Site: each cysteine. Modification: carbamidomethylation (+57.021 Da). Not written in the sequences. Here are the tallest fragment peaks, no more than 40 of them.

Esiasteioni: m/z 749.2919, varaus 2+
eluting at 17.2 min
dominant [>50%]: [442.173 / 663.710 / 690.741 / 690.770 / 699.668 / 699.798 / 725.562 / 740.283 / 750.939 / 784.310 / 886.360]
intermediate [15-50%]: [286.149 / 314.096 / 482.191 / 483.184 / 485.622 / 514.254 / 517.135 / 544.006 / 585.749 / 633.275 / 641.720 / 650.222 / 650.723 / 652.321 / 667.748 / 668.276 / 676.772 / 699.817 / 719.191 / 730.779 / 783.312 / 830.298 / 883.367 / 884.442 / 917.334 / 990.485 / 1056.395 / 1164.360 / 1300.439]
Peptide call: VVY(ph)GDTDSVM(ox)CR
Reliability: very high
Modifications: phosphorylation on Y3 and oxidation on M10; Precursor mass error: +1.0 ppm; Bond coverage: 6 of 11; Neutral mass: 1496.569 Da; Order not shown by the fragments: G4-T6, M10-R12
Fragment matches:
mz,ion
442.173,b3
482.191,y3
517.135,internal Y(ph)GDT
641.720,y10-NH3++
650.222,y10++
650.723,y10++ M+1
668.276,y5
690.741,y11-H2O++
740.283,precursor-H2O++
783.312,y6
830.298,b7
917.334,b8
1056.395,y9

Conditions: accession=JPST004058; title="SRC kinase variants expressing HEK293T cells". The sample was sourced from Homo sapiens. Conditions of this sample: strain: HEK293T; material: cell lysate; extract: TiO2 phosphopeptide enrichment. Proteins were digested with trypsin.